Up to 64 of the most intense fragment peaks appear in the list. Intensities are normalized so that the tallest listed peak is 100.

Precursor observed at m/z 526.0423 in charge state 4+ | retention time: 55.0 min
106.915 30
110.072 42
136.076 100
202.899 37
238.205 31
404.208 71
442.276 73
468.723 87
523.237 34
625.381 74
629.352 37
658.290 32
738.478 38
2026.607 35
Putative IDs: {"(+304.21)-HYSDELQSVISHLLR": 0.90}
PTMs: a TMTpro tag on the N-terminus | Elemental formula: C87[13C]7H150N24[15N]2O28 | Bonds covered: 4 of 14 | Order not fixed by the main ion series: Y2-D4, L6-I10, S11-R15
Ion assignments: {"625.381": "y5", "442.276": "b1", "404.208": "b4 2+", "468.723": "b5 2+", "110.072": "immonium H", "136.076": "immonium Y"}

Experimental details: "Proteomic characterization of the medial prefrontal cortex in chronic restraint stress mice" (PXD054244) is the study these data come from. Organism of origin: Mus musculus. Chronic restraint stress was used to model depression in mice, and proteins of the medial prefrontal cortex were compared between stressed and control mice by TMT-labelled quantitative proteomics. Differential proteins were analysed for functional enrichment, pointing to synaptic function, autophagy and Wnt2b/beta-catenin signalling. The sample: material: medial prefrontal cortex. Digested with trypsin. For these measurements the instrument was Orbitrap Fusion Lumos.